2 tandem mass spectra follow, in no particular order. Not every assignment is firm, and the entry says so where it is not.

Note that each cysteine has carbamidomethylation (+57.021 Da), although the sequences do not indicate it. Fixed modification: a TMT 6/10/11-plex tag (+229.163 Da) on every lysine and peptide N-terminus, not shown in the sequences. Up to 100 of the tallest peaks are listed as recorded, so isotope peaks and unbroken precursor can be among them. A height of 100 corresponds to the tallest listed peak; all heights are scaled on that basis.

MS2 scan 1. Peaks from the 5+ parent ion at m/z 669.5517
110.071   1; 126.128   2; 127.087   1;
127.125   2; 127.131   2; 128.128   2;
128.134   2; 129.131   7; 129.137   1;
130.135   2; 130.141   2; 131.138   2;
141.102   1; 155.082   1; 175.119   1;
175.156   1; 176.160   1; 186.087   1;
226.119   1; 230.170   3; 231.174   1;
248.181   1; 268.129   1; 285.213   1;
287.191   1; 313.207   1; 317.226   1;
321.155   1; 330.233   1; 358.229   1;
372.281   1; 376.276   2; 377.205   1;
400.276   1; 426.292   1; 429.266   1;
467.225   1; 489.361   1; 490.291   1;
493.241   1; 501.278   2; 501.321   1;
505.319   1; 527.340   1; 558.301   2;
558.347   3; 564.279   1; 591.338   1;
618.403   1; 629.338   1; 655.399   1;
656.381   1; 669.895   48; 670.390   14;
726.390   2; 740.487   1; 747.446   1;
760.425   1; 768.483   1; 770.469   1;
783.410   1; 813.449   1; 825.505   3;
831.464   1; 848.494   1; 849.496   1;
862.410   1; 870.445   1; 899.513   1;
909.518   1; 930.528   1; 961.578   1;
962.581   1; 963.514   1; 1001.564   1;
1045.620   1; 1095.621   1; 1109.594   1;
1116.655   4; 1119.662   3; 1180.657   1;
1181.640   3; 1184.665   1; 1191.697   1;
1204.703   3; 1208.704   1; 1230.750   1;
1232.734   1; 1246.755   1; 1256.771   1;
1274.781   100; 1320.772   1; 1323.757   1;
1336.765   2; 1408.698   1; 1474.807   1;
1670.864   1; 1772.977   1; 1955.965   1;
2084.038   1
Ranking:
1) GLTGPIGPP[Oxidation]GPAGAP[Oxidation]GDKGESGP[Oxidation]SGPAGPTGAR 25%
Identified fragments: 175.119 -> y1; 501.278 -> y5; 558.301 -> y6; 629.338 -> y7; 726.390 -> y8; 783.410 -> y9; 870.445 -> y10; 564.279 -> y13(2+); 1670.864 -> y16; 1955.965 -> y19; 2084.038 -> y21; 287.191 -> b1; 400.276 -> b2; 501.321 -> b3; 558.347 -> b4; 655.399 -> b5; 768.483 -> b6; 825.505 -> b7; 372.281 -> a2; 740.487 -> a6; 230.170 -> intact tag; 126.128 -> tag reporter; 127.125 -> tag reporter; 127.131 -> tag reporter; 128.128 -> tag reporter; 128.134 -> tag reporter; 129.131 -> tag reporter; 129.137 -> tag reporter; 130.135 -> tag reporter; 130.141 -> tag reporter; 131.138 -> tag reporter; 231.174 -> intact tag+i

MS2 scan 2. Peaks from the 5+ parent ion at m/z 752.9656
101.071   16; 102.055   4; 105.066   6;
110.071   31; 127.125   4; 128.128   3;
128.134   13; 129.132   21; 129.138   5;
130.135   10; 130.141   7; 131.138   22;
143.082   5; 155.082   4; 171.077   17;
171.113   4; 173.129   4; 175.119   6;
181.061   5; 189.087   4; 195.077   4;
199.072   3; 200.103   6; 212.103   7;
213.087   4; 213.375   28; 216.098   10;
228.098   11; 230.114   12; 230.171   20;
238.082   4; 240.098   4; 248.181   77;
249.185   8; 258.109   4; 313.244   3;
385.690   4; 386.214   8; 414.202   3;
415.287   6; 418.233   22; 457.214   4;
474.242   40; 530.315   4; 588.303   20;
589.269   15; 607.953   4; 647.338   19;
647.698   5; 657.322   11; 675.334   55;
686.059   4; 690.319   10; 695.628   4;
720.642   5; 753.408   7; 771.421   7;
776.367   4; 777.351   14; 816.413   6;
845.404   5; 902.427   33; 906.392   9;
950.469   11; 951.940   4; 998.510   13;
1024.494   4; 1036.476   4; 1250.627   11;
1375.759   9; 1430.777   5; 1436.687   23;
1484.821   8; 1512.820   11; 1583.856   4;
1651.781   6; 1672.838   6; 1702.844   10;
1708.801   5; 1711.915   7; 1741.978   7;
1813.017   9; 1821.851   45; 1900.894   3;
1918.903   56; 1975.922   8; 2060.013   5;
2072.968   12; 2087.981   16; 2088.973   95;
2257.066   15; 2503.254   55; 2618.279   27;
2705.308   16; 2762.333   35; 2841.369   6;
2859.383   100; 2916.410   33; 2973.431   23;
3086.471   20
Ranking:
1) GMP[Oxidation]GSP[Oxidation]GGPGSDGKP[Oxidation]GPP[Oxidation]GSQGESGRP[Oxidation]GPP[Oxidation]GPSGPR 55%
Identified fragments: 175.119 -> y1; 950.469 -> y10; 1250.627 -> y13; 1436.687 -> y15; 1651.781 -> y17; 1708.801 -> y18; 1821.851 -> y19; 607.953 -> y19(3+); 1918.903 -> y20; 1975.922 -> y21; 2088.973 -> y22; 2503.254 -> y24; 2618.279 -> y25; 2705.308 -> y26; 2762.333 -> y27; 2859.383 -> y28; 2916.410 -> y29; 2973.431 -> y30; 3086.471 -> y31; 418.233 -> b2; 588.303 -> b4; 675.334 -> b5; 845.404 -> b7; 902.427 -> b8; 1672.838 -> b14; 200.103 -> y4-NH3(2+); 1900.894 -> y20-H2O; 1036.476 -> y22-NH3(2+); 2841.369 -> y28-H2O; 657.322 -> b5-H2O; 647.338 -> a5; 143.082 -> internal P[Oxidation]G-CO; 155.082 -> internal GP; 171.077 -> internal P[Oxidation]G; 212.103 -> internal GGP; 216.098 -> internal SQ; 228.098 -> internal P[Oxidation]GG; 240.098 -> internal P[Oxidation]GS-H2O; 258.109 -> internal P[Oxidation]GS; 415.287 -> internal GK; 530.315 -> internal DGK; 771.421 -> internal PGSDGK; 101.071 -> Imm-Q; 102.055 -> Imm-E; 230.171 -> intact tag; 127.125 -> tag reporter; 128.128 -> tag reporter; 128.134 -> tag reporter; 129.132 -> tag reporter; 129.138 -> tag reporter; 130.135 -> tag reporter; 130.141 -> tag reporter; 131.138 -> tag reporter

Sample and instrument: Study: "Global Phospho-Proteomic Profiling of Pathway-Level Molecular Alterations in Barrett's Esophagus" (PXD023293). In terms of species, the sample is from Homo sapiens. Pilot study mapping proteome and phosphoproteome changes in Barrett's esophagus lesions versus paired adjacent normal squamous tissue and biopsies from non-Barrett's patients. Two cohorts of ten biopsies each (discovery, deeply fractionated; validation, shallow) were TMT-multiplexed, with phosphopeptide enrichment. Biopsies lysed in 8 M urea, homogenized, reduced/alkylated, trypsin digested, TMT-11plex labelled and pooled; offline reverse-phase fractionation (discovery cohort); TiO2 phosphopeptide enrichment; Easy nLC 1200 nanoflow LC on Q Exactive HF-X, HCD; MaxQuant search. The enzyme used for digestion was trypsin. Spectra from Q Exactive HF-X. Fragments with a clear isotope pattern were recalculated as singly charged ions.